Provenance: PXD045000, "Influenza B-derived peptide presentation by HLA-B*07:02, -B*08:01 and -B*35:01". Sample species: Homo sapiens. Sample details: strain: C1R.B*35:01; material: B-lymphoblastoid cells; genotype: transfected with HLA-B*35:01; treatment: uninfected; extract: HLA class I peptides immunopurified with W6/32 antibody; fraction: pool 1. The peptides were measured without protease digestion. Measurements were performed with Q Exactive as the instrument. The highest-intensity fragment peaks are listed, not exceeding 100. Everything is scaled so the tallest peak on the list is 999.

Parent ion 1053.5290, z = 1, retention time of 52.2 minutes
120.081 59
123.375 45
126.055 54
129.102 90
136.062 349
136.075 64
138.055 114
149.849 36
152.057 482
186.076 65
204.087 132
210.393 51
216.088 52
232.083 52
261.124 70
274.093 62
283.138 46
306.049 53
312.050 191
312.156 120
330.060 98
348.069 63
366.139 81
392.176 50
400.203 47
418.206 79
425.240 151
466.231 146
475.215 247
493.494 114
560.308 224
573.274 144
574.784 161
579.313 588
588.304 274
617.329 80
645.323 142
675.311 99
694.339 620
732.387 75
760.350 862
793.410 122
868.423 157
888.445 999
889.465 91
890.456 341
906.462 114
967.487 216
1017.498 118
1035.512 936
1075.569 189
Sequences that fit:
#1 YPVDLGDKF [firm, 99%]
Formula: C50H72N10O15
Theoretical neutral mass: 1052.5179 Da
Precursor mass error: +3.7 ppm
Backbone bonds with an ion: 8 of 8
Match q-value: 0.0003
From protein: DNA-directed RNA polymerases I, II, and III subunit RPABC3 (POLR2H, P52434)
Location: 48-56
Peak labels: 120.081 imm F; 136.075 imm Y; 261.124 b2; 312.156 PVD internal; 425.240 PVDL internal; 466.231 y4; 475.215 b4; 560.308 a5; 579.313 y5; 588.304 b5; 617.329 a6; 645.323 b6; 694.339 y6; 760.350 b7; 793.410 y7; 888.445 b8; 890.456 y8; 1035.512 parent-H2O